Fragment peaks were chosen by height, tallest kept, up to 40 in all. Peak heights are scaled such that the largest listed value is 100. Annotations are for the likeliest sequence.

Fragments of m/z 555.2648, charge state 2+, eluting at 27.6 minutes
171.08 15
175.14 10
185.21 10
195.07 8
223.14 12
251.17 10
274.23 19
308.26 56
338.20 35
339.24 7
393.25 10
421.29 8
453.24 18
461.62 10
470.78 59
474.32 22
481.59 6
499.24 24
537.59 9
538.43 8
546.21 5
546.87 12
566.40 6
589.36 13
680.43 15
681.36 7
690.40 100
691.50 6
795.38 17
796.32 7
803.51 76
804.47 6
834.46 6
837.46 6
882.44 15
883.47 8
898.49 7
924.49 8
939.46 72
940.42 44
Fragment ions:
y1 +R: 175.14
y2 +Y: 338.20
y3 +D: 453.24
y4 +I: 566.40
y5 +N: 680.43
y6 +D: 795.38
y7 +S: 882.44
y8 +G: 939.46
b2 +GL: 171.08
prec-18^2+: 546.21
y5 iso1: 681.36
y6 iso1: 796.32
y7 iso1: 883.47
y8 iso1: 940.42
Peptide: GLGSDNIDYR
Est. probability: 0.99
Precursor error: +0.1 ppm | Explained intensity: 35% | Cleavages seen: 8 of 9 | Observed mass: 1108.515 Da | Residues whose order the peaks leave open: G1-L2

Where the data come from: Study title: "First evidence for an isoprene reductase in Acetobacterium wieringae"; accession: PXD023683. Conditions of this sample: organism: enrichment culture (Acetobacterium wieringae and Comamonas sp.); material: cells; medium: H2/bicarbonate minimal medium; treatment: no isoprene; time: 10 days. Peptides were generated by digestion with trypsin. Fragmentation: HCD; instrument: Orbitrap Fusion Lumos. Fragment masses are of low resolution, good to about 0.5 m/z.